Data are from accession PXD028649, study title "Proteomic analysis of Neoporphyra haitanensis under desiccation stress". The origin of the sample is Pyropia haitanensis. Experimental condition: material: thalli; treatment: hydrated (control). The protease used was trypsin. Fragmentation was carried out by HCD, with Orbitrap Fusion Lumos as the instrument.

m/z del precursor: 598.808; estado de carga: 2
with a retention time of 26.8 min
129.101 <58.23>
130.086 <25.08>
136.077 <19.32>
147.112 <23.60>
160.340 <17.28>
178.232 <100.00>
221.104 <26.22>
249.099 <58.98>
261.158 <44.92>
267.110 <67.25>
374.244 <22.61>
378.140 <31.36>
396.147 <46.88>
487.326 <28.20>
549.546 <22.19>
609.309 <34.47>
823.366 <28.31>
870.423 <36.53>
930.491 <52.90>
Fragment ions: y1 +K (147.112), y2 +N (261.158), y3 +L (374.244), y4 +L (487.326), y7 +EWQ (930.491), b2 +EH (267.110), b3 +E (396.147), b6 +WQL (823.366), y1-18 (129.101), y1-17 (130.086), b2-18 (249.099), b3-18 (378.140)
Putative IDs:
1. EHEWQLLNK | 99%
Modifications: none
Monoisotopic mass: 1195.5986 Da
Backbone bonds with an ion: 6 of 8
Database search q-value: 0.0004
Measured neutral mass: 1195.601 Da
Order not shown by the fragments: E1-H2, W4-Q5